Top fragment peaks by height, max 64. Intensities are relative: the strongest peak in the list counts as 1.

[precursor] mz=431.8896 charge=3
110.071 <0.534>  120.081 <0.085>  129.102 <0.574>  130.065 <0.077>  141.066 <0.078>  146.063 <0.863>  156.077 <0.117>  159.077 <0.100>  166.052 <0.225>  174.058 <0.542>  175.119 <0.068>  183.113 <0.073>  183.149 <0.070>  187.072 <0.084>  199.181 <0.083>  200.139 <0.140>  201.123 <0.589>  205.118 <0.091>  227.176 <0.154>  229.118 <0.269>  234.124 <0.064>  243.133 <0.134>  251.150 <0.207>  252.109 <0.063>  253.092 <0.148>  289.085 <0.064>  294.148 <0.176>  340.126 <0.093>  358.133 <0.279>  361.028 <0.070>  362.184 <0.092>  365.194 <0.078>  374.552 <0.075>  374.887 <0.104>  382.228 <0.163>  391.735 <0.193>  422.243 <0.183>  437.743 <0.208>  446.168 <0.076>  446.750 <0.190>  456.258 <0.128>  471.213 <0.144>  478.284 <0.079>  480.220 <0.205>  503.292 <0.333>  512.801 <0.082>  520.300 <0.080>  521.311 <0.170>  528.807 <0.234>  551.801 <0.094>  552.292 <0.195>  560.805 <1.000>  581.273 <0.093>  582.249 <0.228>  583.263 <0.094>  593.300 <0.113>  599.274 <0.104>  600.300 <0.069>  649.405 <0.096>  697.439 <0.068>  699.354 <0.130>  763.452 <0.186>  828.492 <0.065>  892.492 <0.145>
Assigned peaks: y1 at 166.052; y2 at 294.148; y3 at 422.243; y4 at 521.311; y5 at 649.405; y6 at 763.452; y6(2+) at 382.228; y7 at 892.492; y7(2+) at 446.750; y8(2+) at 503.292; y9(2+) at 560.805; b1 at 174.058; b2 at 289.085; y7-CH4SO at 828.492; y7-H2O(2+) at 437.743; y9-CH4SO(2+) at 528.807; y9-H2O(2+) at 551.801; y9-NH3(2+) at 552.292; a1 at 146.063; int. DL-CO at 201.123; int. DL at 229.118; int. LE at 243.133
Suggested sequence: [+42.0106]-MDLENKVKKM[+15.9949] - near certain
Calculated monoisotopic mass: 1292.6468 Da
Precursor mass error: +0.1 ppm
Explained intensity: 53%
Bonds covered: 9 of 9
Species: Homo sapiens
Measured neutral mass: 1292.647 Da
Likely co-fragmented peptide: NIHDLTQIHSD/3 at m/z 431.55, with y3 at 358.133; b3 at 365.194; b4 at 480.220; b5 at 593.300

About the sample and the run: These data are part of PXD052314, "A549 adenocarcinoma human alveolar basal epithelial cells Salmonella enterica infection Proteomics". The study's record names Escherichia coli and Homo sapiens. Sample conditions: strain: A549; material: cells. No protease digestion was performed before the peptides were measured. Fragmentation by HCD; spectra measured on Orbitrap Exploris 480.